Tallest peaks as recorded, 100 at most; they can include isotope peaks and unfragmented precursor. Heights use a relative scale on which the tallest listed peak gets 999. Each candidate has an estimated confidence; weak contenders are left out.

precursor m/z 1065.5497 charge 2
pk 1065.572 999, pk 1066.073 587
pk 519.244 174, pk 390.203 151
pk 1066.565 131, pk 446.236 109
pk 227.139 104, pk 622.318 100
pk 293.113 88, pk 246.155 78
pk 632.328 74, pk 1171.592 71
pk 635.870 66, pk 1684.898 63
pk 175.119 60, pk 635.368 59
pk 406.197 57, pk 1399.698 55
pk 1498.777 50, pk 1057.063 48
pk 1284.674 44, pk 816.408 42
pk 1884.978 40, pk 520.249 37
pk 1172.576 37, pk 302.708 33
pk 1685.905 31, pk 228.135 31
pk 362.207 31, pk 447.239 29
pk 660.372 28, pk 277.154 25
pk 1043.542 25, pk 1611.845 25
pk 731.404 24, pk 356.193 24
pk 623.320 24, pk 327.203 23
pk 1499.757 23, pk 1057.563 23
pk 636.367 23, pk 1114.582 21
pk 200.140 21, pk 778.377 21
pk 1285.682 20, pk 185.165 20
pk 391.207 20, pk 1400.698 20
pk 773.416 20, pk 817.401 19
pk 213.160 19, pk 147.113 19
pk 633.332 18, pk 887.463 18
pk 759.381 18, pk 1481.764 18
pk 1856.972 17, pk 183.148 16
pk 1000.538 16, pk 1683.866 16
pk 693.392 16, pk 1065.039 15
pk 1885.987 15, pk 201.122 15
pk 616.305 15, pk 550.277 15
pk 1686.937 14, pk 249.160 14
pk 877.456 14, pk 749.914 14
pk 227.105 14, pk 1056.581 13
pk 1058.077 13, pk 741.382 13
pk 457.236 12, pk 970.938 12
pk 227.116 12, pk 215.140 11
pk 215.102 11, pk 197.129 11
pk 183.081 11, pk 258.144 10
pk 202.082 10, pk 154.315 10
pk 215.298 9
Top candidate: (+42.01)-ALYELVDIGANLGHPSYQK
Match confidence: confident, 98%
Molecular formula: C97H148N24O30
Explained intensity: 34%
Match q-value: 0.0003
From protein: Deoxyribonuclease TATDN1 (crn-2, G5EG18)
Neutral mass: 2129.085 Da
Fragment matches: y1 at 147.113, int. LV-CO at 185.165, int. NL-CO at 200.140, int. LV at 213.160, int. VD at 215.102, b2 at 227.139, int. NL at 228.135, int. LY-CO at 249.160, y2-NH3 at 258.144, int. LY at 277.154, int. YE at 293.113, int. IGAN at 356.193, a3 at 362.207, b3 at 390.203, b3 isotope at 391.207, int. LYE at 406.197, b4 at 519.244, b4 isotope at 520.249, y5 at 622.318, y5 isotope at 623.320, b5 at 632.328, b5 isotope at 633.332, b6 at 731.404, y6-H2O at 741.382, y6 at 759.381, y7 at 816.408, y9 at 1043.542, y10 at 1114.582, y11 at 1171.592, y12 at 1284.674, y12 isotope at 1285.682, y13 at 1399.698, y13 isotope at 1400.698, y14-NH3 at 1481.764, y14 at 1498.777, y15 at 1611.845

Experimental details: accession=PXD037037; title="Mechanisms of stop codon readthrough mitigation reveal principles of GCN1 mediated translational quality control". Organisms in this study: Caenorhabditis elegans and Homo sapiens. Cleavage enzyme: trypsin. Acquired on Q Exactive HF with HCD.